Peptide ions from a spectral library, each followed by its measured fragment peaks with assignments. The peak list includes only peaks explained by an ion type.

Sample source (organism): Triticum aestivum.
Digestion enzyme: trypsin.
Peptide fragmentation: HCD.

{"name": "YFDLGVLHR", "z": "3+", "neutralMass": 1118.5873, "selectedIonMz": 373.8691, "peakList": {"110.07": [47, "Imm-H"],"112.09": [12, "Imm-R-NH3"],"120.08": [405, "Imm-F"],"129.10": [47, "int(GV-CO)"],"136.08": [999, "Imm-Y"],"156.59": [24, "y2(2+)"],"157.10": [14, "int(GV)"],"158.09": [18, "y1-NH3"],"171.11": [13, "int(LG)"],"175.12": [152, "y1"],"201.12": [213, "int(DL-CO)"],"213.13": [24, "y3(2+)"],"229.12": [45, "int(DL)"],"235.11": [62, "int(FD-CO)"],"251.15": [21, "int(LH)"],"262.67": [12, "y4(2+)"],"263.10": [80, "int(FD)"],"283.14": [99, "a2"],"286.14": [52, "int(DLG)"],"291.18": [40, "y5(2+)"],"295.15": [32, "y2-NH3"],"312.18": [108, "y2"],"347.72": [17, "y6(2+)"],"407.24": [10, "int(GVLH)"],"408.24": [19, "y3-NH3"],"425.26": [212, "y3"],"426.17": [18, "b3"],"433.21": [12, "int(FDLG)"],"524.33": [55, "y4"],"564.32": [26, "y5-NH3"],"581.35": [368, "y5"],"694.44": [107, "y6"],"809.47": [72, "y7"]}}
P(correct): 99%

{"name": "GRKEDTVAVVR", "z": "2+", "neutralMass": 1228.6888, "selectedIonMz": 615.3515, "peakList": {"112.09": [103, "Imm-R-NH3"],"157.11": [45, "y1-H2O"],"158.09": [97, "y1-NH3"],"175.12": [999, "y1"],"197.10": [341, "b2-NH3"],"214.13": [176, "b2"],"257.16": [164, "y2-NH3"],"274.19": [101, "y2"],"342.22": [52, "b3"],"356.23": [48, "y3-NH3"],"373.26": [66, "y3"],"393.71": [50, "b7(2+)"],"420.23": [84, "b8-H2O(2+)"],"429.23": [155, "b8(2+)"],"444.29": [115, "y4"],"471.27": [132, "b4"],"478.76": [113, "b9(2+)"],"500.28": [63, "y9-NH3(2+)"],"508.79": [176, "y9(2+)"],"543.36": [78, "y5"],"569.27": [57, "b5-NH3"],"578.33": [88, "y10-NH3(2+)"],"586.30": [641, "b5"],"606.34": [114, "parent-H2O(2+)"],"606.84": [662, "parent-NH3(2+)"],"644.41": [746, "y6"],"759.44": [359, "y7"],"786.42": [50, "b7"],"829.45": [89, "a8"],"857.45": [251, "b8"],"870.47": [67, "y8-H2O"],"888.48": [412, "y8"],"928.53": [172, "a9"],"939.50": [51, "b9-NH3"],"956.52": [336, "b9"],"1016.58": [417, "y9"],"1027.59": [192, "a10"],"1055.59": [261, "b10"]}}
P(correct): 99%

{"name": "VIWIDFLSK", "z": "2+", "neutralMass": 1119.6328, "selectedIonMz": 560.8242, "peakList": {"120.08": [85, "Imm-F"],"129.10": [67, "y1-H2O"],"130.09": [25, "y1-NH3"],"147.11": [63, "y1"],"159.09": [529, "Imm-W"],"185.17": [999, "a2"],"201.12": [20, "int(LS)"],"213.16": [169, "b2"],"216.14": [40, "y2-H2O"],"229.12": [20, "int(ID)"],"234.15": [197, "y2"],"235.11": [28, "int(DF-CO)"],"263.10": [73, "int(DF)"],"272.18": [198, "int(IW-CO)"],"300.17": [119, "int(IW)"],"347.23": [110, "y3"],"348.19": [27, "int(FLS)"],"376.19": [190, "int(IDF)"],"399.24": [22, "b3"],"415.20": [151, "int(WID)"],"446.24": [75, "y7-NH3(2+)"],"463.22": [28, "int(DFLS)"],"489.27": [28, "int(IDFL)"],"494.30": [175, "y4"],"591.32": [15, "y5-H2O"],"609.33": [254, "y5"],"722.41": [251, "y6"],"890.48": [14, "y7-H2O"],"908.49": [415, "y7"],"1021.57": [43, "y8"]}}
P(correct): 99%

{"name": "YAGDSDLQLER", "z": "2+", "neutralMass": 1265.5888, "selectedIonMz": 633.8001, "peakList": {"112.09": [42, "Imm-R-NH3"],"136.08": [999, "Imm-Y"],"158.09": [49, "y1-NH3"],"175.12": [355, "y1"],"207.11": [400, "a2"],"235.11": [120, "b2"],"304.16": [43, "y2"],"417.25": [54, "y3"],"545.30": [58, "y4"],"658.39": [164, "y5"],"773.42": [89, "y6"],"860.45": [168, "y7"],"975.47": [55, "y8"],"1015.48": [45, "y9-NH3"],"1032.50": [291, "y9"],"1103.53": [124, "y10"]}}
P(correct): 99%

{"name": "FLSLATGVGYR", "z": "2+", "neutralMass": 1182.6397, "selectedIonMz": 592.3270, "peakList": {"120.08": [999, "Imm-F"],"136.08": [270, "Imm-Y"],"157.13": [78, "int(LA-CO)"],"158.09": [55, "y1-NH3"],"159.08": [46, "int(TG)"],"173.13": [157, "int(LS-CO)"],"175.12": [213, "y1"],"183.11": [57, "int(LS-H2O)"],"185.13": [59, "int(LA)"],"201.12": [160, "int(LS)"],"233.17": [521, "a2"],"261.16": [223, "b2"],"272.16": [59, "int(SLA)"],"330.18": [107, "b3-H2O"],"348.19": [76, "b3"],"395.21": [35, "y3"],"551.29": [124, "y5"],"652.34": [301, "y6"],"723.38": [384, "y7"],"836.47": [167, "y8"],"905.49": [57, "y9-H2O"],"906.48": [41, "y9-NH3"],"923.50": [754, "y9"],"1036.58": [59, "y10"]}}
P(correct): 99%